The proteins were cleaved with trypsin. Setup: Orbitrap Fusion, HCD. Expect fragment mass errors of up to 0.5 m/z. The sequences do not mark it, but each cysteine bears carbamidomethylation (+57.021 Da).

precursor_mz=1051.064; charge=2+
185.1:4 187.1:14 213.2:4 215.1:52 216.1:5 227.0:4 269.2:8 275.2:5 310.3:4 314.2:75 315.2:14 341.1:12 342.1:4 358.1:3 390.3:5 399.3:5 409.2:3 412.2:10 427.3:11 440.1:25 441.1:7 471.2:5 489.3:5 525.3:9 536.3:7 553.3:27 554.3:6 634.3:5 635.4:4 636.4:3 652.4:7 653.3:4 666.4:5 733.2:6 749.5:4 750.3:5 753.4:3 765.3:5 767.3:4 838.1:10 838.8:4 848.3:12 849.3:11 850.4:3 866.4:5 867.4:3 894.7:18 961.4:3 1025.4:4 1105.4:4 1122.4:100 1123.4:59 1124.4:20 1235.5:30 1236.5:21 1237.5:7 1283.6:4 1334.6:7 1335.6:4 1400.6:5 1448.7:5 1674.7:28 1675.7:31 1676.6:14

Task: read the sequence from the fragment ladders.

With m/z 1051.064 and charge 2+, the precursor has a neutral mass of 2100.113 Da.

Beginning at water plus a proton (19.018), read the y ions from the C-terminus:
y2 275.2: +256.2 = a gap consistent with K/Q + K/Q
y3 390.3: +115.1 = D
y4 489.3: +99.0 = V
y5 652.4: +163.1 = Y
y6 765.3: +112.9 = L/I
y8 1025.4: +260.1 = possibly E + M, or F + L/I, or L/I + M(+15.99), or P + Y
y9 1122.4: +97.0 = P
y10 1235.5: +113.1 = L/I
y11 1334.6: +99.1 = V
y12 1448.7: +114.1 = N
y14 1674.7: +226.0 = possibly E + P, or L/I + L/I
Step from the last y ion to MH+: 426.4 = an unassigned stretch

b ions in order from the N-terminus, measured from a proton (1.007):
b2 215.1: +214.1 = possibly D + V, or L/I + T
b3 314.2: +99.1 = V
b4 427.3: +113.1 = L/I
b(n) 767.3: +340.0 = an unassigned stretch
b(n) 866.4: +99.1 = V

So far the sequence reads [gap 214.1]VL[gap 226.0]NVLP[gap 260.1]LYVD[gap 256.2], with masses in place of the unread parts. Mass does not tell L from I, so L stands for either.

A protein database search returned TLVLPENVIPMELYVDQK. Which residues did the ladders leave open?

214.1 = TL (calculated 214.132)
226.0 = PE (calculated 226.095)
260.1 = ME (calculated 260.083)
256.2 = QK (calculated 256.154)
Calculated mass 2100.118 Da; observed 2100.113 Da.

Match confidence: very strong
Assignments:
275.2: y2 +QK
390.3: y3 +D
489.3: y4 +V
652.4: y5 +Y
765.3: y6 +L
1025.4: y8 +ME
1122.4: y9 +P
1235.5: y10 +I
1334.6: y11 +V
1448.7: y12 +N
1674.7: y14 +PE
838.1: y14(2+)
215.1: b2 +TL
314.2: b3 +V
427.3: b4 +L
767.3: b7 +PEN
866.4: b8 +V
471.2: y4-18
634.3: y5-18
1105.4: y9-17
409.2: b4-18
749.5: b7-18
750.3: b7-17
848.3: b8-18
961.4: b9-18
187.1: a2
399.3: a4
894.7: y15(2+) or y7
867.4: b8+i
1123.4: y9+i
1236.5: y10+i
1335.6: y11+i
1675.7: y14+i